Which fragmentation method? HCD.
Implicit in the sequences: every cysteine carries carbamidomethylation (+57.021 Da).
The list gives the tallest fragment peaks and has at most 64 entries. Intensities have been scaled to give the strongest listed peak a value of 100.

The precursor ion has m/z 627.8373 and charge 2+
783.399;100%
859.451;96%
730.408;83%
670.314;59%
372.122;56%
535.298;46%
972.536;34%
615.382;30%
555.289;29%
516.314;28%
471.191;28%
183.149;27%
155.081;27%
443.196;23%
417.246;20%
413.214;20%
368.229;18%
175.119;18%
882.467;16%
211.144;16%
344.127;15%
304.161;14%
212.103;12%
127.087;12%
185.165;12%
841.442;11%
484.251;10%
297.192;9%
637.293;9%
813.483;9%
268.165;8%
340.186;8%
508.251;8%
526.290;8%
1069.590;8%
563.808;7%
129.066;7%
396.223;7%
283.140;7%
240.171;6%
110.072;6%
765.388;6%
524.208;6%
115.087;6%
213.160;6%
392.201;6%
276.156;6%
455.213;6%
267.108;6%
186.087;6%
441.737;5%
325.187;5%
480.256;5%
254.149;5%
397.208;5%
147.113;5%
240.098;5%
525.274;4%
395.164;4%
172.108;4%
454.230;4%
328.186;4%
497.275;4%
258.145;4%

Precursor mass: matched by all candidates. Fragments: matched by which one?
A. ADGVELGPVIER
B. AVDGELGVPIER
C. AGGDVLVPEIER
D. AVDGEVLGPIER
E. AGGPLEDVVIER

E; AGGPLEDVVIER. Counting the matched b and y ions gives 4 for A, 3 for B, 8 for C, 3 for D and 15 for E.

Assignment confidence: 99%
Ions assigned: {"y1+": 175.119, "y2+": 304.161, "y3+": 417.246, "y4+": 516.314, "y5+": 615.382, "y6+": 730.408, "y7+": 859.451, "y8+": 972.536, "y9+": 1069.590, "y9++": 535.298, "y10++": 563.808, "b2+": 129.066, "b3+": 186.087, "b4+": 283.140, "b5+": 396.223, "y7-H2O+": 841.442, "y9-H2O++": 526.290, "a5+": 368.229, "int(GP-CO)": 127.087, "int(GP)": 155.081, "int(PL-CO)": 183.149, "int(VI-CO)": 185.165, "int(PL)": 211.144, "int(GGP)": 212.103, "int(VI)": 213.160, "int(GPL)": 268.165, "int(GGPL)": 325.187, "int(PLE)": 340.186, "int(GPLE)": 397.208, "int(PLED)": 455.213}